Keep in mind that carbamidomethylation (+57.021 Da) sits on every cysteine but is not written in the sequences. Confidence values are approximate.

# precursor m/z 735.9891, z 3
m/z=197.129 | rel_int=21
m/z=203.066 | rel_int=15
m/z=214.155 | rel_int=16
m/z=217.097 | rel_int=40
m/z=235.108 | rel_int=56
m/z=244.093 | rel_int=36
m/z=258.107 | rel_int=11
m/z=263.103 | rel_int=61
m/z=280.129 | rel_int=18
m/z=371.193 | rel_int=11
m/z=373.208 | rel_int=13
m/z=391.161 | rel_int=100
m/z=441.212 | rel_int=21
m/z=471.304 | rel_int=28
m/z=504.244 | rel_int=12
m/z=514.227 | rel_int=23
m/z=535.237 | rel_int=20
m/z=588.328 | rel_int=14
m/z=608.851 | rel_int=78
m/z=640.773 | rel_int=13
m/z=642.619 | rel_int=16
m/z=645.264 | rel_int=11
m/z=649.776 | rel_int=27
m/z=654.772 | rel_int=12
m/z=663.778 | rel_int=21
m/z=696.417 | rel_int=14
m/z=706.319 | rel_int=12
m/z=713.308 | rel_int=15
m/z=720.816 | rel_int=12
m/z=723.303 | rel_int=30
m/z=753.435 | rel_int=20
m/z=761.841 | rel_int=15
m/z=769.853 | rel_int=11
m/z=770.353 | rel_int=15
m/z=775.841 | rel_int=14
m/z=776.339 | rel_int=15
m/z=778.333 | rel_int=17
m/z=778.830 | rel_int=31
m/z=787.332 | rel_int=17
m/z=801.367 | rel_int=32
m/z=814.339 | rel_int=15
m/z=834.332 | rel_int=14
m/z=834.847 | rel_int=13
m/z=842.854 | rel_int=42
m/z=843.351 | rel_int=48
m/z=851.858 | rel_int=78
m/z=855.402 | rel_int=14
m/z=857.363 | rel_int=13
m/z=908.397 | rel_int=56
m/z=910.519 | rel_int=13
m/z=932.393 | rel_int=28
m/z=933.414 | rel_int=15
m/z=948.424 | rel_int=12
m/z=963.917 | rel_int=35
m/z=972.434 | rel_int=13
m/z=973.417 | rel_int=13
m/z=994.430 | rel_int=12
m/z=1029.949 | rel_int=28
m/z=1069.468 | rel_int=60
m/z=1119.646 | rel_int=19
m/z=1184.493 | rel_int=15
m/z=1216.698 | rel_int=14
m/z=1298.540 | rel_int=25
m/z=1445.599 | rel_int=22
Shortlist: {"FDQIEQFNDHMRMHVSDG": "99%"}
Modifications: none
Theoretical neutral mass: 2204.9368 Da
Matched intensity: 58%
Cleavages seen: 13 of 17
Species: Homo sapiens
Order taken from the database: H14-G18
Matched peaks:
m/z=197.129 | rel_int=21 | annotation=n/a
m/z=203.066 | rel_int=15 | annotation=internal SD
m/z=214.155 | rel_int=16 | annotation=n/a
m/z=217.097 | rel_int=40 | annotation=n/a
m/z=235.108 | rel_int=56 | annotation=a(2)
m/z=244.093 | rel_int=36 | annotation=internal DQ
m/z=258.107 | rel_int=11 | annotation=internal EQ
m/z=263.103 | rel_int=61 | annotation=b(2)
m/z=280.129 | rel_int=18 | annotation=n/a
m/z=371.193 | rel_int=11 | annotation=internal QIE
m/z=373.208 | rel_int=13 | annotation=n/a
m/z=391.161 | rel_int=100 | annotation=b(3)
m/z=441.212 | rel_int=21 | annotation=n/a
m/z=471.304 | rel_int=28 | annotation=n/a
m/z=504.244 | rel_int=12 | annotation=b(4)
m/z=514.227 | rel_int=23 | annotation=y(5)
m/z=535.237 | rel_int=20 | annotation=y(9)^2
m/z=588.328 | rel_int=14 | annotation=n/a
m/z=608.851 | rel_int=78 | annotation=n/a
m/z=640.773 | rel_int=13 | annotation=y(11)-18^2
m/z=642.619 | rel_int=16 | annotation=n/a
m/z=645.264 | rel_int=11 | annotation=y(6)
m/z=649.776 | rel_int=27 | annotation=y(11)^2
m/z=654.772 | rel_int=12 | annotation=n/a
m/z=663.778 | rel_int=21 | annotation=n/a
m/z=696.417 | rel_int=14 | annotation=n/a
m/z=706.319 | rel_int=12 | annotation=n/a
m/z=713.308 | rel_int=15 | annotation=n/a
m/z=720.816 | rel_int=12 | annotation=n/a
m/z=723.303 | rel_int=30 | annotation=y(12)^2
m/z=753.435 | rel_int=20 | annotation=n/a
m/z=761.841 | rel_int=15 | annotation=n/a
m/z=769.853 | rel_int=11 | annotation=n/a
m/z=770.353 | rel_int=15 | annotation=n/a
m/z=775.841 | rel_int=14 | annotation=n/a
m/z=776.339 | rel_int=15 | annotation=n/a
m/z=778.333 | rel_int=17 | annotation=y(13)-18^2
m/z=778.830 | rel_int=31 | annotation=y(13)-17^2
m/z=787.332 | rel_int=17 | annotation=y(13)^2
m/z=801.367 | rel_int=32 | annotation=y(7)
m/z=814.339 | rel_int=15 | annotation=n/a
m/z=834.332 | rel_int=14 | annotation=n/a
m/z=834.847 | rel_int=13 | annotation=n/a
m/z=842.854 | rel_int=42 | annotation=y(14)-18^2
m/z=843.351 | rel_int=48 | annotation=y(14)-17^2
m/z=851.858 | rel_int=78 | annotation=y(14)^2
m/z=855.402 | rel_int=14 | annotation=n/a
m/z=857.363 | rel_int=13 | annotation=n/a
m/z=908.397 | rel_int=56 | annotation=n/a
m/z=910.519 | rel_int=13 | annotation=n/a
m/z=932.393 | rel_int=28 | annotation=y(8)
m/z=933.414 | rel_int=15 | annotation=n/a
m/z=948.424 | rel_int=12 | annotation=n/a
m/z=963.917 | rel_int=35 | annotation=y(16)-17^2
m/z=972.434 | rel_int=13 | annotation=y(16)^2
m/z=973.417 | rel_int=13 | annotation=n/a
m/z=994.430 | rel_int=12 | annotation=n/a
m/z=1029.949 | rel_int=28 | annotation=y(17)^2
m/z=1069.468 | rel_int=60 | annotation=y(9)
m/z=1119.646 | rel_int=19 | annotation=n/a
m/z=1184.493 | rel_int=15 | annotation=y(10)
m/z=1216.698 | rel_int=14 | annotation=n/a
m/z=1298.540 | rel_int=25 | annotation=y(11)
m/z=1445.599 | rel_int=22 | annotation=y(12)

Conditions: The biological material was derived from Homo sapiens. The data were collected using HCD fragmentation.